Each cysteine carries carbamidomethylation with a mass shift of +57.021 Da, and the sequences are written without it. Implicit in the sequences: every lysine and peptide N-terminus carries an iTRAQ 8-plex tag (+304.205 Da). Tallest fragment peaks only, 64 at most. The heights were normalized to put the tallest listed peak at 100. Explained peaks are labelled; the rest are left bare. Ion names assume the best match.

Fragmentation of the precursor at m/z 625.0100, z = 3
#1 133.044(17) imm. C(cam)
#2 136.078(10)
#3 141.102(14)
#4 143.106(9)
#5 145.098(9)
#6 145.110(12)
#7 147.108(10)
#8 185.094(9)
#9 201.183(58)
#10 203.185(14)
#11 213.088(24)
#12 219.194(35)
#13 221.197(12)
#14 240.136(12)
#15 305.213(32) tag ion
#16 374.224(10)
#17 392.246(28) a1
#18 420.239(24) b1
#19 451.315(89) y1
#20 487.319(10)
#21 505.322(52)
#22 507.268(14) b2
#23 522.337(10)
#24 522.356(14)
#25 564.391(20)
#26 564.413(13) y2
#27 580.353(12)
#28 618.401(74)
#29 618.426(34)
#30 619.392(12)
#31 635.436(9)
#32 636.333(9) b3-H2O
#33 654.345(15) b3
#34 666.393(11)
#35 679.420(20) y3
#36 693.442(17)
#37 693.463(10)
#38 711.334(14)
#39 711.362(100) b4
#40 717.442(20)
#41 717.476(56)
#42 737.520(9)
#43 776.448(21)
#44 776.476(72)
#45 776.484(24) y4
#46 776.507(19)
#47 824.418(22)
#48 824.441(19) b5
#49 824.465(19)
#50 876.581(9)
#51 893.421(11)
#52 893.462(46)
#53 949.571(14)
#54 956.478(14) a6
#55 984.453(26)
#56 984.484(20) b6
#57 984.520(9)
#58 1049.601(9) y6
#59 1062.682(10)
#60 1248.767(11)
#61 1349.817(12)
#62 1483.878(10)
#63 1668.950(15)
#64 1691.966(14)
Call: DSFGICIPDIK (confidence 99%)
Mods: only the fixed ones | Chemical formula: C70[13C]14H137N19[15N]2O24S | Monoisotopic mass: 1872.0276 Da | Precursor mass error: -10.4 ppm | Share of listed intensity explained: 32% | Cleavages seen: 10 of 10 | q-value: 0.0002 | Neutral mass: 1872.008 Da | Order not fixed by the main ion series: none

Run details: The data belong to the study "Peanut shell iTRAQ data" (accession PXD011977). Taxonomy: Arachis hypogaea. Experimental condition: run type: fraction series; material: shell; extract: high-pH reversed-phase peptide fraction; itraq channels: mixed treatment conditions. Protein cleavage by trypsin. Recorded on TripleTOF 5600.